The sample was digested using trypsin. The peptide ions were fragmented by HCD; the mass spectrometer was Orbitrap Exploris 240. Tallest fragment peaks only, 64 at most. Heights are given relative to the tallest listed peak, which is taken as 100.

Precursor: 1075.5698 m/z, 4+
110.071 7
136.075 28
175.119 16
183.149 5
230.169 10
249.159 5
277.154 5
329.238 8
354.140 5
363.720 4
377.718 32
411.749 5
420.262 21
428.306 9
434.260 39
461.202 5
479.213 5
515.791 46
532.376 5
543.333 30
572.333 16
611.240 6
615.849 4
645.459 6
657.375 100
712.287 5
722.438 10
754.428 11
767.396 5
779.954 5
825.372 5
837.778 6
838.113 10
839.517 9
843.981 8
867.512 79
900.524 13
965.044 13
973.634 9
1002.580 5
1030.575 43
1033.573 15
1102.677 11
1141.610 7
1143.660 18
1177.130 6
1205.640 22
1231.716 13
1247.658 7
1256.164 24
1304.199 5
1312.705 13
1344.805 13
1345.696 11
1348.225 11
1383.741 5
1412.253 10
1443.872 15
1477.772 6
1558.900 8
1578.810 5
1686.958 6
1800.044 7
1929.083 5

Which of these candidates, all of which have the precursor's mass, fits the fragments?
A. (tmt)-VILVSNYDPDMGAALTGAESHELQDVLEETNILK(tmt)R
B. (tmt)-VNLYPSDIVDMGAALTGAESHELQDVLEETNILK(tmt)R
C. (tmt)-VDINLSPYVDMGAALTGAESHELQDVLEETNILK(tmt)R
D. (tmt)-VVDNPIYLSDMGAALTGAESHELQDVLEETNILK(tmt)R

(tmt)-VVDNPIYLSDMGAALTGAESHELQDVLEETNILK(tmt)R, option D.

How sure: near certain
Annotated peaks:
m/z 175.119: y1 +R
m/z 532.376: y2 +K(tmt)
m/z 645.459: y3 +L
m/z 973.634: y6 +TNI
m/z 1102.677: y7 +E
m/z 1231.716: y8 +E
m/z 1344.805: y9 +L
m/z 1443.872: y10 +V
m/z 722.438: y10²⁺
m/z 1558.900: y11 +D
m/z 779.954: y11²⁺
m/z 1686.958: y12 +Q
m/z 843.981: y12²⁺
m/z 1800.044: y13 +L
m/z 900.524: y13²⁺
m/z 1929.083: y14 +E
m/z 965.044: y14²⁺
m/z 1033.573: y15²⁺ +H
m/z 1141.610: y17²⁺ +ES
m/z 1177.130: y18²⁺ +A
m/z 1205.640: y19²⁺ +G
m/z 1256.164: y20²⁺ +T
m/z 837.778: y20³⁺
m/z 1312.705: y21²⁺ +L
m/z 1348.225: y22²⁺ +A
m/z 1383.741: y23²⁺ +A
m/z 1412.253: y24²⁺ +G
m/z 1477.772: y25²⁺ +M
m/z 1578.810: y27²⁺ +SD
m/z 329.238: b1 +(tmt)-V
m/z 428.306: b2 +V
m/z 543.333: b3 +D
m/z 657.375: b4 +N
m/z 754.428: b5 +P
m/z 867.512: b6 +I
m/z 1030.575: b7 +Y
m/z 1143.660: b8 +L
m/z 1247.658: y20-NH3²⁺
m/z 1304.199: y21-NH3²⁺
m/z 839.517: a6
m/z 1002.580: a7
m/z 249.159: internal IY-CO
m/z 277.154: internal IY
m/z 354.140: internal ESH
m/z 479.213: internal YLSD
m/z 110.071: imm H
m/z 136.075: imm Y
m/z 230.169: tag ion
m/z 838.113: y20³⁺ isotope